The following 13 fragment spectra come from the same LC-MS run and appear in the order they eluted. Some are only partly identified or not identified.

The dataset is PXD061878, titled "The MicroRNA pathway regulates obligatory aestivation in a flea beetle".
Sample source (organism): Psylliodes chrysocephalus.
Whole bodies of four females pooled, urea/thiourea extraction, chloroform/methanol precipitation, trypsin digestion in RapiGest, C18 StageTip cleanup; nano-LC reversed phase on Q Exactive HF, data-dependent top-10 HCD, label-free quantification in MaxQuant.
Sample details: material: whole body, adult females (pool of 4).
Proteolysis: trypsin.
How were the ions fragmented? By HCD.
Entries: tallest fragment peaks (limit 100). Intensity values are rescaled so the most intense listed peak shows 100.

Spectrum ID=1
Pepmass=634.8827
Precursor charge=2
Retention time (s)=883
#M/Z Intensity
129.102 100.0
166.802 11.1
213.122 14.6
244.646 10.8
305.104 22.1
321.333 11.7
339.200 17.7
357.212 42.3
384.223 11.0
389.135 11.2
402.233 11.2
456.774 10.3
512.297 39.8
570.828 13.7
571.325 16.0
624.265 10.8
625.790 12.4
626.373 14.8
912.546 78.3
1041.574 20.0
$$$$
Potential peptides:
1. KVEPATLKPASK: fairly confident, 90%
Elemental formula: C57H101N15O17
Monoisotopic mass: 1267.7500 Da
Backbone bonds with an ion: 4 of 11
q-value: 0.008
Protein: Thioredoxin domain-containing protein (PSYICH_LOCUS13822, A0A9P0DB43)
Fragment matches:
129.102 → y_1-H2O
912.546 → y_9
357.212 → b_3
512.297 → y_10-H2O++
1041.574 → y_10
339.200 → b_3-H2O
571.325 → y_11++ isotope
626.373 → precursor-NH3++
570.828 → y_11++
402.233 → y_4
384.223 → y_4-H2O
456.774 → y_9++

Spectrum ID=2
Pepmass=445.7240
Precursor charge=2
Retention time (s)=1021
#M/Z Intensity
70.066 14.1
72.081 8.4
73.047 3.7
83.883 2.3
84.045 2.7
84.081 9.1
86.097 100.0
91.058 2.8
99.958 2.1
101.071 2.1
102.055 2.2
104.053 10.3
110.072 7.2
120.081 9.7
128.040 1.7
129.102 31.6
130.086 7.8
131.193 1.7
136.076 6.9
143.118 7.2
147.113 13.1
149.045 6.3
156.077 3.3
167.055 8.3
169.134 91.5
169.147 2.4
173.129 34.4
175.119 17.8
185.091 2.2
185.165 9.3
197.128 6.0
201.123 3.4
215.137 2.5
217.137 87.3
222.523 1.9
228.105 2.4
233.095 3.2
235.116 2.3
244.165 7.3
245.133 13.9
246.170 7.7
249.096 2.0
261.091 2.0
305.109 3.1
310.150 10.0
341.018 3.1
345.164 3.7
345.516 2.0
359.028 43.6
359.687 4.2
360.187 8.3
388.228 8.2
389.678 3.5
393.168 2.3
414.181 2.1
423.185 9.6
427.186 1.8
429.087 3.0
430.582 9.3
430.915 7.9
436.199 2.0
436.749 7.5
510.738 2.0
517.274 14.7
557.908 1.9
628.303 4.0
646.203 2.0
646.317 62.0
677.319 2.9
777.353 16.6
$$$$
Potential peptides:
1. LMEENVR: leaning, 80%
2. other: doubtful, 20%
Fragment matches:
86.097 → imm. L/I
217.137 → a_2
646.317 → y_5
175.119 → y_1
777.353 → y_6
517.274 → y_4
245.133 → b_2
104.053 → imm. M
72.081 → imm. V
388.228 → y_3
628.303 → y_5-H2O
233.095 → internal ME-CO
84.045 → imm. E-H2O
102.055 → imm. E
261.091 → internal ME

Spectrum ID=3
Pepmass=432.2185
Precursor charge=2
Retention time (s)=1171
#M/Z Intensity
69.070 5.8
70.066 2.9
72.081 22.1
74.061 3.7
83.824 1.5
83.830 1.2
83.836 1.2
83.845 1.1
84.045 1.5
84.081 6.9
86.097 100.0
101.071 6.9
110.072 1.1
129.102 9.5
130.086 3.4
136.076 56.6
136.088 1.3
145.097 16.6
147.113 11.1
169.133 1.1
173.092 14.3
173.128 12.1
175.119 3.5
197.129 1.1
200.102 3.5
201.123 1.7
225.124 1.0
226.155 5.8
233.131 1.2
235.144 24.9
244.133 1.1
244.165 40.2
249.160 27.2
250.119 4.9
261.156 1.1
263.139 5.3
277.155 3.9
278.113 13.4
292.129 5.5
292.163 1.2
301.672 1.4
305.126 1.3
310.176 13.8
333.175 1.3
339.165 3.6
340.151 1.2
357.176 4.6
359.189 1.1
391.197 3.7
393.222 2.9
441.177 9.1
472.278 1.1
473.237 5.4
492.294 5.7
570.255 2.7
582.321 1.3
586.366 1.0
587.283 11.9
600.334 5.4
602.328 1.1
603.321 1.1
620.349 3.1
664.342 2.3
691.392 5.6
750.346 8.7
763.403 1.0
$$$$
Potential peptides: none found

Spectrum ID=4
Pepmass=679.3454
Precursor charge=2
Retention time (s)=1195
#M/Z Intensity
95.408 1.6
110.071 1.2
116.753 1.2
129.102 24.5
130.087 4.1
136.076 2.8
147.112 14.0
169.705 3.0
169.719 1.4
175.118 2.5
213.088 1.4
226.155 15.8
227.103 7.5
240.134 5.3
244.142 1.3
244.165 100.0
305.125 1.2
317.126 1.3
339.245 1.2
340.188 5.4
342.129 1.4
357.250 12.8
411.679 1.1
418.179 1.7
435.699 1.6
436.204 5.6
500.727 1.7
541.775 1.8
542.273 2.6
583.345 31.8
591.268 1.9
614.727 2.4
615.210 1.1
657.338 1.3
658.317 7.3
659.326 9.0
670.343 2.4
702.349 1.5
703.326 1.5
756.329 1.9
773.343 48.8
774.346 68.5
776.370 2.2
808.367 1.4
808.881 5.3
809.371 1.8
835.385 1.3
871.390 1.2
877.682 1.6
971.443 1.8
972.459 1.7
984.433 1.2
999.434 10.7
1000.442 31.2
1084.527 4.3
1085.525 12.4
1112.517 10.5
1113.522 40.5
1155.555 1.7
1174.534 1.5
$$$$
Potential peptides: none found

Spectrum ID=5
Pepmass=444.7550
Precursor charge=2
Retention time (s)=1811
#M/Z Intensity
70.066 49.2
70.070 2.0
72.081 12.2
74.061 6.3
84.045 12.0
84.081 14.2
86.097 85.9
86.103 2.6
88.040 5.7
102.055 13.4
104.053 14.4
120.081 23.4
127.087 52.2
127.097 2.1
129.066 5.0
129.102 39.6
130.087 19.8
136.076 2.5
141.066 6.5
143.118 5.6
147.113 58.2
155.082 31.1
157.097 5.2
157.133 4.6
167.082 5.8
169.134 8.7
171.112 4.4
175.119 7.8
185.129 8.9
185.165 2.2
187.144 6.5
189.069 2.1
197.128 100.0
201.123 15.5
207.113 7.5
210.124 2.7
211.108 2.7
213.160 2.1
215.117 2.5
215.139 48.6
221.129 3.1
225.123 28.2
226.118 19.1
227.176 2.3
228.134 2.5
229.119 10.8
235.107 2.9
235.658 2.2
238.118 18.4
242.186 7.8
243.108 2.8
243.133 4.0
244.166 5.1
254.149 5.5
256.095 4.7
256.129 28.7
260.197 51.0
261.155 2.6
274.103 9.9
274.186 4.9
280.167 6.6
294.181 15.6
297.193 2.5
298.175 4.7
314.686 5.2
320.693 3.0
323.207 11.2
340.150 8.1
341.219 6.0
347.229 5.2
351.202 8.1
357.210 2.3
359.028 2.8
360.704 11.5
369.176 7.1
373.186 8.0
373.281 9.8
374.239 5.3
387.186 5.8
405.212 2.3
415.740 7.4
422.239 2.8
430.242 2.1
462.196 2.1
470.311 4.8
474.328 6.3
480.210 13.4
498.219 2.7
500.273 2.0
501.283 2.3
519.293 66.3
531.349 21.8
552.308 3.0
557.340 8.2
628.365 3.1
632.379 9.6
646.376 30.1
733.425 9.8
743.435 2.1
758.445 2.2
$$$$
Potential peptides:
1. ELDGTILK: fairly confident, 95%
Elemental formula: C39H69N9O14
Monoisotopic mass: 887.4964 Da
Backbone bonds with an ion: 6 of 7
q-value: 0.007
Protein: Uncharacterized protein (PSYICH_LOCUS4319, A0A9P0GB91)
Fragment matches:
86.097 → imm. L/I
147.113 → y_1
260.197 → y_2
215.139 → a_2
129.102 → y_1-H2O
646.376 → y_6
225.123 → b_2-H2O
531.349 → y_5
130.087 → y_1-NH3
84.081 → imm. K-NH3
102.055 → a_1
84.045 → imm. E-H2O
274.103 → internal DGT
373.281 → y_3
340.150 → b_3-H2O
242.186 → y_2-H2O
474.328 → y_4
74.061 → imm. T
387.186 → internal LDGT
88.040 → imm. D
314.686 → y_6-H2O++
243.133 → b_2
628.365 → y_6-H2O
498.219 → b_5-H2O

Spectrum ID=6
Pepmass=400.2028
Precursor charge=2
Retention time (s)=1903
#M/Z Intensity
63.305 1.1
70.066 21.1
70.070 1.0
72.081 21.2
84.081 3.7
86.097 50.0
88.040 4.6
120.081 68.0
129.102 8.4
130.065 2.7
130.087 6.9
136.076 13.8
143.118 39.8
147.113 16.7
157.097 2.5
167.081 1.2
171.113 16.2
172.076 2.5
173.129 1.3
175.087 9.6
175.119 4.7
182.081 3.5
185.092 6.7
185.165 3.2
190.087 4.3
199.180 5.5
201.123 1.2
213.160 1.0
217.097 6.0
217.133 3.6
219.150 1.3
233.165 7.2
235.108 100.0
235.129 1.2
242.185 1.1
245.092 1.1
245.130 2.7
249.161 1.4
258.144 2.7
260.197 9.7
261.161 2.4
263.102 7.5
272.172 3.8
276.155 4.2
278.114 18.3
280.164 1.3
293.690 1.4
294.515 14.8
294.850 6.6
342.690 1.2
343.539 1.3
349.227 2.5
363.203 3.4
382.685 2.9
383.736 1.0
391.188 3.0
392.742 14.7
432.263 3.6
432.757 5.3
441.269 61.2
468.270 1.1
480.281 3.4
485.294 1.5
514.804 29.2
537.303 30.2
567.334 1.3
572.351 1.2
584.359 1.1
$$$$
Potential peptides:
1. DFGGYIK: leaning, 75%
2. other: doubtful, 25%
Fragment matches:
235.108 → a_2
120.081 → imm. F
86.097 → imm. L/I
537.303 → y_5
278.114 → internal GGY
147.113 → y_1
136.076 → imm. Y
260.197 → y_2
129.102 → y_1-H2O
263.102 → b_2
130.087 → y_1-NH3
88.040 → a_1
84.081 → imm. K-NH3
480.281 → y_4
342.690 → y_6++
245.092 → b_2-H2O
242.185 → y_2-H2O

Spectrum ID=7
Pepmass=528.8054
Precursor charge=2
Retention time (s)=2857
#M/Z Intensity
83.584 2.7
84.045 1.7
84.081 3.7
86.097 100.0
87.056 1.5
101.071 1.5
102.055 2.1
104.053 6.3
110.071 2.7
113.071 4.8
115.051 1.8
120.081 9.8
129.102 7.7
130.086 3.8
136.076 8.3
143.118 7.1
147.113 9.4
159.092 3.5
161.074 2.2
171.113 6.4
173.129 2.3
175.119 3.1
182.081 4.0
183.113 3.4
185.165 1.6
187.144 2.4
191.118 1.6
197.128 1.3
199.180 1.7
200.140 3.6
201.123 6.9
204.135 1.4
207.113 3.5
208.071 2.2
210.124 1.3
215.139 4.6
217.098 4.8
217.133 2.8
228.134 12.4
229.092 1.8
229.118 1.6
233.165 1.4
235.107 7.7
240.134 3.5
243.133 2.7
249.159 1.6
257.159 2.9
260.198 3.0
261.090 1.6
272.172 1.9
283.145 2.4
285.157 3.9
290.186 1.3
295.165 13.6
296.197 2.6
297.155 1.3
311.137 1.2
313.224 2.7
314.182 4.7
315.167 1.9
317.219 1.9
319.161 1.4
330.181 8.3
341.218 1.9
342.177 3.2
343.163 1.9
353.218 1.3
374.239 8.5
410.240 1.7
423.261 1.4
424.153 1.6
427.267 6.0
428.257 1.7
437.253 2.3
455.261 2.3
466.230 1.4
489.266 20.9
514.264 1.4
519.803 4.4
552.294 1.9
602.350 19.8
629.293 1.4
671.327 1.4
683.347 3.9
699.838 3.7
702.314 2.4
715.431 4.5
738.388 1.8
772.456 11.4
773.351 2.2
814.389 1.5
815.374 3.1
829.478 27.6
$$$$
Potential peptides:
1. NILNVNELK: tentative, 50%
2. other: tentative, 50%
Fragment matches:
86.097 → imm. L/I
829.478 → y_7
602.350 → y_5
228.134 → b_2
147.113 → y_1
129.102 → y_1-H2O
427.267 → a_4
215.139 → internal EL-CO
519.803 → precursor-H2O++
130.086 → y_1-NH3
84.081 → imm. K-NH3
200.140 → a_2
260.198 → y_2
313.224 → a_3
243.133 → internal EL
437.253 → b_4-H2O
455.261 → b_4
102.055 → imm. E
341.218 → b_3
343.163 → internal VNE
84.045 → imm. E-H2O
87.056 → a_1
210.124 → b_2-H2O

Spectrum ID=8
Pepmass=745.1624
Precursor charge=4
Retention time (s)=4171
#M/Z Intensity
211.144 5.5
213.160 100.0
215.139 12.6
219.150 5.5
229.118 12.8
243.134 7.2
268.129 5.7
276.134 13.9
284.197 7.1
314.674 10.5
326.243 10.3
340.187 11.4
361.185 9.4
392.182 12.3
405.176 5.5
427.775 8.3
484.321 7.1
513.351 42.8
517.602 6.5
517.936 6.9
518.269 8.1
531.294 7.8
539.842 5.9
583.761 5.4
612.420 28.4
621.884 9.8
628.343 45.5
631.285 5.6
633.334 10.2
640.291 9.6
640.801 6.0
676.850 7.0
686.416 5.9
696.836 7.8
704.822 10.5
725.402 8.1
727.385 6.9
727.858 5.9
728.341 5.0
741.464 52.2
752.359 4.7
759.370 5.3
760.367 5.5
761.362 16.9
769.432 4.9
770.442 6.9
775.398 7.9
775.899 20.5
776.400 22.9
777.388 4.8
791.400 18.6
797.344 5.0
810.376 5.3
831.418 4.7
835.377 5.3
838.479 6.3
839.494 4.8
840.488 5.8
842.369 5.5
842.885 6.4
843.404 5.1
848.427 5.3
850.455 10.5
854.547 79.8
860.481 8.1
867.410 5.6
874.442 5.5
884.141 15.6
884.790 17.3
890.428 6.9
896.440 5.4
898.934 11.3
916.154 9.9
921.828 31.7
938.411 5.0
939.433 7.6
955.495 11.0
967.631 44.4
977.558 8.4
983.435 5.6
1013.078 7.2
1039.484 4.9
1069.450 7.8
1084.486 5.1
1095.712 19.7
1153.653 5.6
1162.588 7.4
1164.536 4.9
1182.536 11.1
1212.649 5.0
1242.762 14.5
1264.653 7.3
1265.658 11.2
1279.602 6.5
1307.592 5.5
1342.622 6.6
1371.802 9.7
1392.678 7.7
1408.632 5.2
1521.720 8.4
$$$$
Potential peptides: unassigned

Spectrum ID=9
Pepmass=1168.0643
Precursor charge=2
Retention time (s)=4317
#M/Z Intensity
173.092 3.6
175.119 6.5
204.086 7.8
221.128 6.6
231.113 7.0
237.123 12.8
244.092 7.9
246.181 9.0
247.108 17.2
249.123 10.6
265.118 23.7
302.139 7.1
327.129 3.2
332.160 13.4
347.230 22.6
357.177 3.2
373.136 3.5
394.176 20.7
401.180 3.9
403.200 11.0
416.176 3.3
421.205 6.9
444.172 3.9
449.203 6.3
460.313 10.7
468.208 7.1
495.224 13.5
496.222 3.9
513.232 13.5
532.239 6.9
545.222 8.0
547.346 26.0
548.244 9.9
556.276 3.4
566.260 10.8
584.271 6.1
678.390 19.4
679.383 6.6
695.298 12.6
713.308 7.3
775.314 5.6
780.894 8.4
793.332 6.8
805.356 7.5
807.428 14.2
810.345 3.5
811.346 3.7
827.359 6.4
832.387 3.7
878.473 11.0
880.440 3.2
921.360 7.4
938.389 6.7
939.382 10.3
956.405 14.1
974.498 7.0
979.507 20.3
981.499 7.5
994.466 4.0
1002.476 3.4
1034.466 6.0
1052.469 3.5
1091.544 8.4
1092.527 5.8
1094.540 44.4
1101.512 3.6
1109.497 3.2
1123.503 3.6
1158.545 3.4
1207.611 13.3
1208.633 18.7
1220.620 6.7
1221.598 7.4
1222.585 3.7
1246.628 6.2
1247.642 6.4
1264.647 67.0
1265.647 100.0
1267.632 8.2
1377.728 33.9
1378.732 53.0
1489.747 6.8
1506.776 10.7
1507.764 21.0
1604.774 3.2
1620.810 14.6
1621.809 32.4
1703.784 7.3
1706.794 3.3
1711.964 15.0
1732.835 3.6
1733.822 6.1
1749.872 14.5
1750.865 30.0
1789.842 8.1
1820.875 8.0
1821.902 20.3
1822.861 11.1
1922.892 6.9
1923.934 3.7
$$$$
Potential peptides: no peptide assigned
Some peaks fit a peptide that may have been co-isolated: YTFTAENELGIDTAEMSLTVK (2+, m/z 1167.06): y_2 246.181, b_2 265.118, y_3 347.230, y_4 460.313, b_4 513.232, y_5 547.346, b_5 584.271, y_6 678.390, y_7 807.428, b_7 827.359, b_8 956.405, y_9 979.507, y_10 1094.540, y_12 1264.647, y_13 1377.728, y_14 1506.776, y_15 1620.810

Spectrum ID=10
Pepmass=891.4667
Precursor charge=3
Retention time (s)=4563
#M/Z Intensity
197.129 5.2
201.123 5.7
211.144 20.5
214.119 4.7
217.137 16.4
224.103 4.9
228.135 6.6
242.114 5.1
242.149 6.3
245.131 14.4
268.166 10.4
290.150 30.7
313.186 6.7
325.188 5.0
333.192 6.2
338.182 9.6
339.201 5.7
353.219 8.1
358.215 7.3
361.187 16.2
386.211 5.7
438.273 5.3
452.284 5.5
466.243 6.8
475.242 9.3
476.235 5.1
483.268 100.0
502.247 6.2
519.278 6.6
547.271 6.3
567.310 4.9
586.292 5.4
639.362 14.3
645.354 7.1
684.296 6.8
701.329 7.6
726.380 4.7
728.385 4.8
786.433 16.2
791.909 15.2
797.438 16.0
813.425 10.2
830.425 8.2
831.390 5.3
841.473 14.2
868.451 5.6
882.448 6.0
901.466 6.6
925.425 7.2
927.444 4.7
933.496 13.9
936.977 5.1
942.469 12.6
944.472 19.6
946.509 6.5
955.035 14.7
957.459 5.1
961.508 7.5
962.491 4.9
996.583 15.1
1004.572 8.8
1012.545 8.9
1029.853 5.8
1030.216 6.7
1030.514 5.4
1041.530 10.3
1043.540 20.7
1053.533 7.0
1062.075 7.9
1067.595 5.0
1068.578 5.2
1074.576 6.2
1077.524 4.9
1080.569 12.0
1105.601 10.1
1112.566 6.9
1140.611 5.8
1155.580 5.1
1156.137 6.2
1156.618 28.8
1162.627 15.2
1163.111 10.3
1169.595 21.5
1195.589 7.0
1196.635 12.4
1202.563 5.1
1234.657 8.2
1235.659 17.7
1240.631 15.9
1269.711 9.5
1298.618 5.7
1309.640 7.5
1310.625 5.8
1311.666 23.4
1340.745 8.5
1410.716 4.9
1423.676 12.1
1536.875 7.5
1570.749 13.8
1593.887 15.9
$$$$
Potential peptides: not identified

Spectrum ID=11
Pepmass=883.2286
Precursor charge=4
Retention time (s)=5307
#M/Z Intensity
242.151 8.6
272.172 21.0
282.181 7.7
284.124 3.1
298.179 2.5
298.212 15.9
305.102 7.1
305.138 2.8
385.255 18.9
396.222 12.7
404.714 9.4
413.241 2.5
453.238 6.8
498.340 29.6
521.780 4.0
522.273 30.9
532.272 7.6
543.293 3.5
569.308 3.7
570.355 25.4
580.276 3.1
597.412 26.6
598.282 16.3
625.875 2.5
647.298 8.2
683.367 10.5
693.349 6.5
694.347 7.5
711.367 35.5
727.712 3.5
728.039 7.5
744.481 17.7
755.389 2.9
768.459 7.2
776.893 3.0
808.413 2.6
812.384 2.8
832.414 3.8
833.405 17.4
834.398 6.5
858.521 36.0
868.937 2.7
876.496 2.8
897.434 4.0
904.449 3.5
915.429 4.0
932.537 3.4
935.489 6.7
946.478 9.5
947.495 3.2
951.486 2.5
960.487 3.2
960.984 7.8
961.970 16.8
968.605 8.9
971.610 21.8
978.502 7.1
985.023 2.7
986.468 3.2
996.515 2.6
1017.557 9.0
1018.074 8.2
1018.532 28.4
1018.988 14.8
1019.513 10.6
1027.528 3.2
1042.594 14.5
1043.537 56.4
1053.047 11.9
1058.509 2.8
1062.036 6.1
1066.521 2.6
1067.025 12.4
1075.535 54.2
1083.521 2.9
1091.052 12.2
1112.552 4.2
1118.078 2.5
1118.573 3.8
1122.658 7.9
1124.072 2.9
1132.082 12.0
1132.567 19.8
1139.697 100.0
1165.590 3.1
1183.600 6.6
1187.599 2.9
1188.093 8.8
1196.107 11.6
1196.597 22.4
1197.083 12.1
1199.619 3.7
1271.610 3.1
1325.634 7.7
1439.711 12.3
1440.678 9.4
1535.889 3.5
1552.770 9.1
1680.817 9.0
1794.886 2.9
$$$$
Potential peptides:
1. LPNGSELPPLFNFTEHELNIQPALNFVLLPR: confident, 98%
Elemental formula: C165H253N41O45
Monoisotopic mass: 3528.8769 Da
Backbone bonds with an ion: 15 of 30
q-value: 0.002
Protein: Protein kinase domain-containing protein (PSYICH_LOCUS1339, A0A9P0G764)
Fragment matches:
1139.697 → y_10
1075.535 → b_19++
858.521 → y_7
711.367 → b_7
522.273 → internal LFNF
498.340 → y_4
597.412 → y_5
570.355 → y_10++
971.610 → y_8
272.172 → y_2
385.255 → y_3
744.481 → y_6
961.970 → b_17++
598.282 → b_6
396.222 → internal PALN
1067.025 → b_19-NH3++
1132.082 → b_20++
1196.107 → b_21++
242.151 → internal IQ
1122.658 → y_10-NH3
282.181 → internal PAL
694.347 → b_7-NH3
693.349 → b_7-H2O
897.434 → b_16++
569.308 → internal PPLFN
543.293 → internal PALNF
580.276 → b_6-H2O
1187.599 → b_21-NH3++
808.413 → b_8
1066.521 → b_19-H2O++
625.875 → y_11-NH3++

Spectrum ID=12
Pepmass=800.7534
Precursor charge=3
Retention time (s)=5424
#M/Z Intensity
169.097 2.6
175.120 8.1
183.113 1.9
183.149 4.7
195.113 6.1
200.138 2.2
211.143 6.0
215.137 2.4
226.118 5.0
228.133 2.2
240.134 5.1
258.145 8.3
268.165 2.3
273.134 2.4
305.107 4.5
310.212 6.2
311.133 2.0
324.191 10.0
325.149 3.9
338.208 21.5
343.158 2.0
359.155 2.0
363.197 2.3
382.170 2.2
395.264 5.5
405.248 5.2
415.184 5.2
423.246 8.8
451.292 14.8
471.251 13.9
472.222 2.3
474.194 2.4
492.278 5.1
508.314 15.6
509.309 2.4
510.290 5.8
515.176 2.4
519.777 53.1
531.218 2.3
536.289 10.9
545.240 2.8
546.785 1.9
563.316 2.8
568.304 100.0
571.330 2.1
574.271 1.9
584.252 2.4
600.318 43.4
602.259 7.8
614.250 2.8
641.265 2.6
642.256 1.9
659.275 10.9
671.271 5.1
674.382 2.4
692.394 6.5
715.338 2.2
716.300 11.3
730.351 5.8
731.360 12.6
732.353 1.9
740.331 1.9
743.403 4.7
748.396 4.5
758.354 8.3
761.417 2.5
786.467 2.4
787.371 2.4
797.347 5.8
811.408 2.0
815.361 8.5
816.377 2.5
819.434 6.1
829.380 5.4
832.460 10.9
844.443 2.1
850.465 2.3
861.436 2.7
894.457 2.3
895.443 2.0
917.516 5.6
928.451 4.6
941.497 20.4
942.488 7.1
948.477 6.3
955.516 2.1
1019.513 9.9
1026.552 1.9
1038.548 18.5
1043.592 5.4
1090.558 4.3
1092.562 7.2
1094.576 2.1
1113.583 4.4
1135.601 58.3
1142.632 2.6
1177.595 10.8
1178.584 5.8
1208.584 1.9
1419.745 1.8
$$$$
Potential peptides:
1. [-17.0265]-QLLLGPSSAMAGGVPPPIMPPMQK: confident, 99%
Elemental formula: C108H178N26O29S3
Monoisotopic mass: 2399.2415 Da
Backbone bonds with an ion: 12 of 23
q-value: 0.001
Protein: Mitochondrial import receptor subunit TOM22 homolog (PSYICH_LOCUS2719, A0A9P0CDS4)
Fragment matches:
568.304 → y_10++
1135.601 → y_10
519.777 → y_9++
600.318 → y_5
338.208 → b_3
941.497 → y_8
1038.548 → y_9
508.314 → b_5
451.292 → b_4
471.251 → y_8++
731.360 → y_6
536.289 → internal PPPIM
832.460 → b_9-H2O
258.145 → y_2-NH3
692.394 → b_7
310.212 → a_3
195.113 → internal PP
211.143 → internal PI
405.248 → internal PPPI
183.149 → internal PI-CO
545.240 → internal PSSAMA
761.417 → b_8-H2O
674.382 → b_7-H2O
850.465 → b_9
268.165 → internal LGP
844.443 → y_7
1419.745 → y_14

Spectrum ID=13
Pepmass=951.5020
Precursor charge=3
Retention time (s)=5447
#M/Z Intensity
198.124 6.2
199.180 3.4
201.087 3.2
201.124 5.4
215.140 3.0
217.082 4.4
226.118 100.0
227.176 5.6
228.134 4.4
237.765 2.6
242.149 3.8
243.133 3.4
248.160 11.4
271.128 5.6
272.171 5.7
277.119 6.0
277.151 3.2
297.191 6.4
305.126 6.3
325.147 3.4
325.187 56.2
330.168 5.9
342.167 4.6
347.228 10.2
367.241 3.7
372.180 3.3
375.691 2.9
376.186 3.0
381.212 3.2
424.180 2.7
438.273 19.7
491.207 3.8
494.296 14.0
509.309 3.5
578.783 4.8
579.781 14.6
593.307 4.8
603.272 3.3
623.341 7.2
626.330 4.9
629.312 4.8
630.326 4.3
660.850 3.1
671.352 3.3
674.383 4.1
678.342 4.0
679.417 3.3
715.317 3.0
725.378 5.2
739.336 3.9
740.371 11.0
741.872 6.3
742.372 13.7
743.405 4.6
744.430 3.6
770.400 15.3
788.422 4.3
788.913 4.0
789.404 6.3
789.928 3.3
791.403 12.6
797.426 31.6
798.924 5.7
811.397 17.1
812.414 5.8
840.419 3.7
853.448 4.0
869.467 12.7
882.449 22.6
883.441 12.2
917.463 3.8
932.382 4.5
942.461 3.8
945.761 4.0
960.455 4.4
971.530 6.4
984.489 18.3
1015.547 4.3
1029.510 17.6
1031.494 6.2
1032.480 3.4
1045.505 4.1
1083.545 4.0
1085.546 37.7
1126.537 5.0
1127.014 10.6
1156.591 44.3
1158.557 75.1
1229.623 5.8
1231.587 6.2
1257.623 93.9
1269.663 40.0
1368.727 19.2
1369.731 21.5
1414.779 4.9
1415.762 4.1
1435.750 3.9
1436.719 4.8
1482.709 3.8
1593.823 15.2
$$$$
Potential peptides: unknown